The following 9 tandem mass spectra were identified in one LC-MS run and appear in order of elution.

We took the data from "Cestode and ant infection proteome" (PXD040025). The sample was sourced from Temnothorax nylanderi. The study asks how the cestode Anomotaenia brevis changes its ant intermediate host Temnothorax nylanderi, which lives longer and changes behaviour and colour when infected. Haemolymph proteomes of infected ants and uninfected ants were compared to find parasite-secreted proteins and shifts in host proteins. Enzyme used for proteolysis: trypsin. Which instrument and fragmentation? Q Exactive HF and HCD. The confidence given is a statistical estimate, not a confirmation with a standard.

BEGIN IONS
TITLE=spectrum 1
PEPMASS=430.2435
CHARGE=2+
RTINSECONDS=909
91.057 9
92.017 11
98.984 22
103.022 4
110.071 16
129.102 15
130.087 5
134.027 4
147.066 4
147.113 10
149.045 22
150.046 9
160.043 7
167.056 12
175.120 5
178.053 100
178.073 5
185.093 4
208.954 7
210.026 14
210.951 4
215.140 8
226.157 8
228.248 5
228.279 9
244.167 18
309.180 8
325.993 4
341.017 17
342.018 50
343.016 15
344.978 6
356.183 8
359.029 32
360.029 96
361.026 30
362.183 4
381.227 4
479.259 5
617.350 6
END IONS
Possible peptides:
1) ELHVHPK 0.90
Assignments:
Imm-H 110.071
y1-H2O+ 129.102
y1-NH3+ 130.087
y1+ 147.113
a2+ 215.140
y2-H2O+ 226.157
y2+ 244.167
y5++ 309.180
b3-H2O+ 362.183
y3+ 381.227
b4+ 479.259
y5+ 617.350

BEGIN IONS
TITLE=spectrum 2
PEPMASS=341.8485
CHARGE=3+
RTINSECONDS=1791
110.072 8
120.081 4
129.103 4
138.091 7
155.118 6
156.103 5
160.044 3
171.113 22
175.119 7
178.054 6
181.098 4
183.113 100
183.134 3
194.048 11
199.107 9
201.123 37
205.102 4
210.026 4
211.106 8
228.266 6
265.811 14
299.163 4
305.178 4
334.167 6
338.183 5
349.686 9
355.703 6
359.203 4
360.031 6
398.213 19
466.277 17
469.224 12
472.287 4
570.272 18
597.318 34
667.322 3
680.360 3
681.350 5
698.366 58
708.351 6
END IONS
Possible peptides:
1) EVPTMYRK 0.99
Assignments:
y1-H2O+ 129.103
a2+ 201.123
b2-H2O+ 211.106
y6+++ 265.811
y4++ 299.163
y5++ 349.686
y6++ 398.213
y3+ 466.277
y4+ 597.318
y5-H2O+ 680.360
y5+ 698.366

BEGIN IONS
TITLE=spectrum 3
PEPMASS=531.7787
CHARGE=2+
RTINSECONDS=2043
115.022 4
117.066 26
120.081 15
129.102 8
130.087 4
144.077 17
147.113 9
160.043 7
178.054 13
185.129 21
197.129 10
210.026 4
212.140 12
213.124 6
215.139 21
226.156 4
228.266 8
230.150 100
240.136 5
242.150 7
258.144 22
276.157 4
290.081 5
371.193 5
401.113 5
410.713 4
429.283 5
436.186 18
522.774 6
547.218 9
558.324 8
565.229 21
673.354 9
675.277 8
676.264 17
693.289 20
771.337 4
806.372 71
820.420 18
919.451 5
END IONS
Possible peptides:
1) EIFDEGPKK 0.99
Assignments:
Imm-F 120.081
y1-H2O+ 129.102
y1-NH3+ 130.087
y1+ 147.113
a2+ 215.139
y7++ 410.713
y4+ 429.283
p-H2O++ 522.774
y5+ 558.324
y6+ 673.354
y7+ 820.420

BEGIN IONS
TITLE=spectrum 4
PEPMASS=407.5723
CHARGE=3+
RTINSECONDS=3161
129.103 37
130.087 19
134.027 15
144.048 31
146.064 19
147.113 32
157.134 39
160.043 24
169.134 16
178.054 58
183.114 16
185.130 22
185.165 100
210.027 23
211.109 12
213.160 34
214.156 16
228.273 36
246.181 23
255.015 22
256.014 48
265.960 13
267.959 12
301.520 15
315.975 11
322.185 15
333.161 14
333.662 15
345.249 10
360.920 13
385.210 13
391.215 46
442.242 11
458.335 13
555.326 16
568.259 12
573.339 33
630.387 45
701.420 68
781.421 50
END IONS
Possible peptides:
1) LVINPELHASK 0.99
Assignments:
y1-H2O+ 129.103
y1-NH3+ 130.087
y1+ 147.113
a2+ 185.165
b2+ 213.160
int(LHA) 322.185
y7++ 391.215
y4+ 442.242
y5+ 555.326
y7+ 781.421

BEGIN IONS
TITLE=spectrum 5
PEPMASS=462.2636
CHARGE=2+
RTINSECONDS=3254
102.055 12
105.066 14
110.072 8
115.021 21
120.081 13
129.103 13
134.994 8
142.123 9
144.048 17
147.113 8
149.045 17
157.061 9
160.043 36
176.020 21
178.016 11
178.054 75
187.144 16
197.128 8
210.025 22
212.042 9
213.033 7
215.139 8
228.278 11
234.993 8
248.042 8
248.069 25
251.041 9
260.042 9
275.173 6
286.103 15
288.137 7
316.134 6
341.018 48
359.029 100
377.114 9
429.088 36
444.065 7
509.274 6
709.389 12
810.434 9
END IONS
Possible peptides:
1) LTSLSFQK 0.90
Assignments:
Imm-F 120.081
y1-H2O+ 129.103
y1+ 147.113
a2+ 187.144
b2-H2O+ 197.128
b2+ 215.139
y2+ 275.173
y4+ 509.274
y6+ 709.389
y7+ 810.434

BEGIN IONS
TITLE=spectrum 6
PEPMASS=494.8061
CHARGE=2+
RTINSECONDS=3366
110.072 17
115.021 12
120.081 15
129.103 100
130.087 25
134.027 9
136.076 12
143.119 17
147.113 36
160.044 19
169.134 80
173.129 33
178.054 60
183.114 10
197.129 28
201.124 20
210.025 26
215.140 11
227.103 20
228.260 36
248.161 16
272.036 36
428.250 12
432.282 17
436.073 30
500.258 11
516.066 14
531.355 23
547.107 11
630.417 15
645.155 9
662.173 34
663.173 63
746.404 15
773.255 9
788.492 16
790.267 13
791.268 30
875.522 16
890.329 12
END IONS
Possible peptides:
1) LSSAVVAITK 0.99
Assignments:
y1-H2O+ 129.103
y1-NH3+ 130.087
y1+ 147.113
a2+ 173.129
b2-H2O+ 183.114
b2+ 201.124
y2+ 248.161
y4+ 432.282
y5+ 531.355
y6+ 630.417
y8+ 788.492
y9+ 875.522

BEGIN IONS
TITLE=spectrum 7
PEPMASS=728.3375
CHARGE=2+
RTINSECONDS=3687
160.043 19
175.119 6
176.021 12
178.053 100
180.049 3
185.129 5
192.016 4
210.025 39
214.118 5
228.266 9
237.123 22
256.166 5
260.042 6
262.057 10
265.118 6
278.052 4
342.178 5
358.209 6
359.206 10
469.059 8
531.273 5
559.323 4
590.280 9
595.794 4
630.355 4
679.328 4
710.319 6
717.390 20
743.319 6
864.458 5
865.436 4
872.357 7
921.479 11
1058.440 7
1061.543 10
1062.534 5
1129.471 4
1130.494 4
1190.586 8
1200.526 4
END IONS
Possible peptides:
1) IAAAAWEGC[Carbamidomethyl]YSTR 0.90
Assignments:
y1+ 175.119
b2+ 185.129
b3+ 256.166
y6+ 743.319
y7+ 872.357
y8+ 1058.440
y9+ 1129.471

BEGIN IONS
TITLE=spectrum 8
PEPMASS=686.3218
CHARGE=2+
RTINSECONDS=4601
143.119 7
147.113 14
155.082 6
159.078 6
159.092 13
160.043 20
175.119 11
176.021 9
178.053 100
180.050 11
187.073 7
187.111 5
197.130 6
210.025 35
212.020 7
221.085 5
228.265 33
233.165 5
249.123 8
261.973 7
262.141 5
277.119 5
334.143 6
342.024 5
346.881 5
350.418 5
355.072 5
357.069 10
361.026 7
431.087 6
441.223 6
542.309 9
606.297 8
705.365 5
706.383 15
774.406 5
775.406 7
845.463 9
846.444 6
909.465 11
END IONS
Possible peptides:
1) GEFEGFVAM[Oxidation]VNR 0.90
Assignments:
a2+ 159.078
y1+ 175.119
b2+ 187.073
b3+ 334.143
y5-CH4SO+ 542.309
y5+ 606.297
y6+ 705.365
y8-CH4SO+ 845.463
y8+ 909.465

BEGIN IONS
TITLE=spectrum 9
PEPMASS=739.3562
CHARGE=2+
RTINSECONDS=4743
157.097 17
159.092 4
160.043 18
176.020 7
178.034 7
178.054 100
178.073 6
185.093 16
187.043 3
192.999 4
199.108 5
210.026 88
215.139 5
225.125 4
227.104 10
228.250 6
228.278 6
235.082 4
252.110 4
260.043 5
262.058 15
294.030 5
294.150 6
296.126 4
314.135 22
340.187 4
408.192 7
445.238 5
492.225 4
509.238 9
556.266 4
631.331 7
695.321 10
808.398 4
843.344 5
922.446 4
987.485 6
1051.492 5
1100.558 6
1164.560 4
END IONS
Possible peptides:
1) SPELENLWTNM[Oxidation]K 0.99
Assignments:
a2+ 157.097
Imm-W 159.092
b2+ 185.093
y2+ 294.150
b3-H2O+ 296.126
b3+ 314.135
int(PEL) 340.187
y3+ 408.192
y4-CH4SO+ 445.238
y4+ 509.238
b5+ 556.266
y5+ 695.321
y6+ 808.398
y7+ 922.446
y8-CH4SO+ 987.485
y8+ 1051.492
y9+ 1164.560